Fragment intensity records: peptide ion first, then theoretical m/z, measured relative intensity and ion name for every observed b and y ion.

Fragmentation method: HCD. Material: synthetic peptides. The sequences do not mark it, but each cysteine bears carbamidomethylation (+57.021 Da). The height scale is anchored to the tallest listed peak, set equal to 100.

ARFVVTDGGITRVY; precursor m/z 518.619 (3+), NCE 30
182.081 10 y1
281.150 3 y2
326.195 4 y5²⁺
337.703 5 b6²⁺
375.214 3 b3
423.727 2 b8²⁺
437.251 10 y3
474.282 32 b4
491.254 2 y9²⁺
538.298 100 y4
559.304 1 b11²⁺
573.351 40 b5
637.354 12 b12²⁺
651.382 17 y5
674.398 10 b6
686.888 6 b13²⁺
708.404 17 y6
765.425 27 y7
789.425 14 b7
846.447 5 b8
880.452 16 y8
903.468 26 b9
981.500 4 y9

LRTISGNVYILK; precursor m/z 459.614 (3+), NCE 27
147.113 29 y1
186.124 7 b3²⁺
187.144 6 y3²⁺
260.197 42 y2
268.676 9 y4²⁺
270.192 6 b2
286.182 12 b5²⁺
314.692 5 b6²⁺
318.210 5 y5²⁺
371.240 16 b3
371.714 8 b7²⁺
373.281 44 y3
375.231 1 y6²⁺
421.248 6 b8²⁺
484.324 37 b4
536.344 100 y4
571.356 22 b5
628.378 33 b6
632.375 3 y11²⁺
635.413 30 y5
742.421 91 b7
749.456 12 y6
806.477 18 y7
841.489 15 b8
893.509 10 y8
1004.552 5 b9
1117.636 2 b10

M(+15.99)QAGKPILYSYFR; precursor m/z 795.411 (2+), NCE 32
175.119 5 y1
276.101 17 b2
322.187 2 y2
347.138 13 b3
404.160 4 b4
529.787 2 y8²⁺
532.255 2 b5
572.283 4 y4
657.864 2 y11²⁺
721.893 3 y12²⁺
735.346 5 y5
848.430 8 y6
961.514 5 y7
1058.567 100 y8
1186.662 4 y9
1243.683 18 y10
1314.720 20 y11

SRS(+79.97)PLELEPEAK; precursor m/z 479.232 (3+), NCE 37
147.113 27 y1
206.073 2 b3²⁺
218.150 48 y2
222.626 7 y4²⁺
244.140 25 b2
347.193 10 y3
411.139 37 b3
444.245 100 y4
573.288 9 y5
621.276 22 b5
686.372 16 y6
750.318 32 b6
815.415 8 y7
863.402 4 b7